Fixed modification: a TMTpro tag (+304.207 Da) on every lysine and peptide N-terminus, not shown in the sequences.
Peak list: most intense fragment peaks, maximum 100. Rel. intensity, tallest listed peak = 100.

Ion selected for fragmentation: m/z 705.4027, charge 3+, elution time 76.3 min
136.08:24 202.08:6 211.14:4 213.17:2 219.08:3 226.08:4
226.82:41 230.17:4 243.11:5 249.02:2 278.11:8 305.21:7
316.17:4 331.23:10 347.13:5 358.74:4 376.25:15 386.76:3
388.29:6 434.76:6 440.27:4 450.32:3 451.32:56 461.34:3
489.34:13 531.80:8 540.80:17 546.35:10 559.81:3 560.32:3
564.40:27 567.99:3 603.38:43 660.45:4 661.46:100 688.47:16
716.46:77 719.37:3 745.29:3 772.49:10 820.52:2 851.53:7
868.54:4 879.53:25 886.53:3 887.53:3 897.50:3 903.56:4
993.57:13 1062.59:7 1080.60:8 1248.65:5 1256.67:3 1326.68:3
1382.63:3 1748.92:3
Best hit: ALGGLYNSMNQPLK, probability 0.99
Formula: C82[13C]14H158N20[15N]4O26S; Cleavages seen: 12 of 13; Protein: diguanylate cyclase (Bd3766, Q6MGZ9); Protein positions: 272-285; Precursor neutral mass: 2113.186 Da; Stretches of unproven order: N10-Q11
Peaks accounted for: 136.08 [Imm-Y], 202.08 [int. NS], 211.14 [int. PL], 219.08 [int. SM], 243.11 [int. NQ], 278.11 [int. YN], 305.21 [intact tag], 331.23 [y3 2+], 376.25 [b1], 451.32 [y1], 461.34 [a2], 489.34 [b2], 546.35 [b3], 564.40 [y2], 603.38 [b4], 661.46 [y3], 688.47 [a5], 716.46 [b5], 772.49 [y4-NH3], 851.53 [a6], 879.53 [b6], 886.53 [y5-NH3], 887.53 [y5-NH3 iso1], 903.56 [y5], 993.57 [b7], 1062.59 [b8-H2O], 1080.60 [b8]

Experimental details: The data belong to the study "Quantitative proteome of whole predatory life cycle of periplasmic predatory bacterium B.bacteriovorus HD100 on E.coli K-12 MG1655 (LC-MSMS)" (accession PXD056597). Source species: Bdellovibrio bacteriovorus HD100. Sample conditions: strain: HD100 and K-12 MG1655; material: cell pellet; genotype: wild type; medium: Ca/HEPES buffer. The proteins underwent trypsin digestion. Instrument of acquisition: Orbitrap Fusion Lumos.